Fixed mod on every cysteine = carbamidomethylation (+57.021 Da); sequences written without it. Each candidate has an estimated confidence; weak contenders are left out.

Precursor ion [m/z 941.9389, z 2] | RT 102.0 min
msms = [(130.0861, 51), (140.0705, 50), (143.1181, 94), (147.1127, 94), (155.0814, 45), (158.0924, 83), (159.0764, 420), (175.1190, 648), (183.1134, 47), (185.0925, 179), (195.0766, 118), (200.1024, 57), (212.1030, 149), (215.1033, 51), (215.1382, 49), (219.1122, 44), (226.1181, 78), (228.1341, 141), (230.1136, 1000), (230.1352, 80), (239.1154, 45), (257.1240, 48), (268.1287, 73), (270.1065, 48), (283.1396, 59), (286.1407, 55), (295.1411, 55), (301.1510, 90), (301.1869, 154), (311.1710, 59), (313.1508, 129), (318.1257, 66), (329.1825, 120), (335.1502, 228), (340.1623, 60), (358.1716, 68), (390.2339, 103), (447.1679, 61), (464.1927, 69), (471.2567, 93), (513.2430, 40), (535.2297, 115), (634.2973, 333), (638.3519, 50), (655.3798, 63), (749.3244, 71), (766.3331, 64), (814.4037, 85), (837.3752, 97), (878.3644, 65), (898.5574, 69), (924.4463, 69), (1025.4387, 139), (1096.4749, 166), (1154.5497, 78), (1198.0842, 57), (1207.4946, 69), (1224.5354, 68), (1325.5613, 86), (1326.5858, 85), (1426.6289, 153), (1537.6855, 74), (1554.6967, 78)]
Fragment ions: 158.0924 y1-NH3, 159.0764 b2, 175.1190 y1, 200.1024 QA internal, 212.1030 b3-H2O, 215.1033 DV internal, 219.1122 AF internal, 228.1341 VQ internal, 230.1136 b3, 286.1407 DVA internal, 301.1869 a4, 311.1710 b4-H2O, 318.1257 y2-NH3, 329.1825 b4, 335.1502 y2, 447.1679 y3-NH3, 464.1927 y3, 535.2297 y4, 634.2973 y5, 749.3244 y6, 878.3644 y7, 1025.4387 y8, 1096.4749 y9, 1224.5354 y10, 1426.6289 y12, 1554.6967 y13
Ranking:
1. TGAVQTTQAFEDVAECR 0.99
Chemical formula: C77H123N23O30S | Calculated monoisotopic mass: 1881.8527 Da | Mass error: +5.6 ppm | Explained intensity: 63% | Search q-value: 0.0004 | From protein: Ion transport domain-containing protein (CHLRE_02g112200v5, A0A2K3E314) | Residues: 342-358 | Measured neutral mass: 1881.863 Da | Order not fixed by the main ion series: T1-G2
Apparently also in the isolation window: TQAGGTDVFAVACTDGSVK (2+, m/z 942.44): 147.1127 y1, 301.1510 b3, 358.1716 b4, 390.2339 y4, 837.3752 y8, 1154.5497 y11

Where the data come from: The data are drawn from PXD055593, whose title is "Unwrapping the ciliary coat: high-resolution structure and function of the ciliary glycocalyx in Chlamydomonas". The analysed material came from Chlamydomonas reinhardtii. The sample: strain: M32; genotype: wild type; material: isolated cilia. Digestion enzyme: trypsin. Instrument and fragmentation method: Q Exactive HF, HCD.